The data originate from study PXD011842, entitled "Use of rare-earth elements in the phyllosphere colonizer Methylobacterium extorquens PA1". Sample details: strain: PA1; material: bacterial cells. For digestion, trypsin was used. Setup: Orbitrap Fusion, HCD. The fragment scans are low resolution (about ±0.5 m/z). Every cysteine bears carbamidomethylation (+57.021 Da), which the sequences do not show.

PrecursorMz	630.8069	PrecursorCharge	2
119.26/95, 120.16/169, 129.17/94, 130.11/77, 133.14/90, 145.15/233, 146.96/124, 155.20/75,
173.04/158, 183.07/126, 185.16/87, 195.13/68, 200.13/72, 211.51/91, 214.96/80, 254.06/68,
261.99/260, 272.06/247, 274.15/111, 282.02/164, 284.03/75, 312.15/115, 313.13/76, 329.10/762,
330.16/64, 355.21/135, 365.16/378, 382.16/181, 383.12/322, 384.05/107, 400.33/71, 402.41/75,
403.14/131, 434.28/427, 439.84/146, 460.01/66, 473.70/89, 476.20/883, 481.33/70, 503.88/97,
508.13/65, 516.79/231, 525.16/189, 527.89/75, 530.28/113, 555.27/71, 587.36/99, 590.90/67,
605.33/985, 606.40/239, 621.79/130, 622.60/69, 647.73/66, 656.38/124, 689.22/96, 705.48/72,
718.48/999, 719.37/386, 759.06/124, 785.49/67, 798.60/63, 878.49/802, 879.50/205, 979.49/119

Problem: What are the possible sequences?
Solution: [Gln->pyro-Glu]-QVATCLEFGPR - 99%

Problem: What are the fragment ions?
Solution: 120.16 = imm F; 183.07 = a2; 272.06 = y2; 282.02 = b3; 312.15 = y3-NH3; 329.10 = y3; 355.21 = a4; 365.16 = b4-H2O; 383.12 = b4; 384.05 = b4 iso1; 439.84 = y7(2+); 476.20 = y4; 525.16 = b5-H2O; 605.33 = y5; 606.40 = y5 iso1; 621.79 = precursor-H2O(2+); 656.38 = b6; 718.48 = y6; 719.37 = y6 iso1; 785.49 = b7; 878.49 = y7; 879.50 = y7 iso1; 979.49 = y8

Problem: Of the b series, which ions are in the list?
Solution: b3, b4, b6 and b7.